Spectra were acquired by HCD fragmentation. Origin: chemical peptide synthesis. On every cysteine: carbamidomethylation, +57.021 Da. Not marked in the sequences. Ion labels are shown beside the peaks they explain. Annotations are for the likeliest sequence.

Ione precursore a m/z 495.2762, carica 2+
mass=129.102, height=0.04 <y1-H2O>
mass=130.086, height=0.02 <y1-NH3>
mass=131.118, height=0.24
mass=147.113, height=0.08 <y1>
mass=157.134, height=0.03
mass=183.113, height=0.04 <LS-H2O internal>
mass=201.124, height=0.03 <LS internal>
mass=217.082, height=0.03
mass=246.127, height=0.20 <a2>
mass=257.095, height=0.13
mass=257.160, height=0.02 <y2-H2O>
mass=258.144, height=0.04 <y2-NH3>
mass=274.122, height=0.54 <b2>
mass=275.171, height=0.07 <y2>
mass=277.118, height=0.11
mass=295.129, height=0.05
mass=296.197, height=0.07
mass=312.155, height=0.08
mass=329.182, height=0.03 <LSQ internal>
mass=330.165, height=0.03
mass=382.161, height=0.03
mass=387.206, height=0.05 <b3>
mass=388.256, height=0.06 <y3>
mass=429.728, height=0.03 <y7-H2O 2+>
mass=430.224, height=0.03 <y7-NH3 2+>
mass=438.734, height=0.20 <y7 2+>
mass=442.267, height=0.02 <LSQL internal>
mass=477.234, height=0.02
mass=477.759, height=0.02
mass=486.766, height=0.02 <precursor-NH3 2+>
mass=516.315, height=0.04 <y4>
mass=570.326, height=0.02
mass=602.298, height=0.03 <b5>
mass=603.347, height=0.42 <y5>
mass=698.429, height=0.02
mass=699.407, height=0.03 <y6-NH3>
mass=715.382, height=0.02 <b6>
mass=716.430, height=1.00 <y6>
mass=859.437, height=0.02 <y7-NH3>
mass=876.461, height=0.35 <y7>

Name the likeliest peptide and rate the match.
1) LCLSQLQK (confidence 0.99)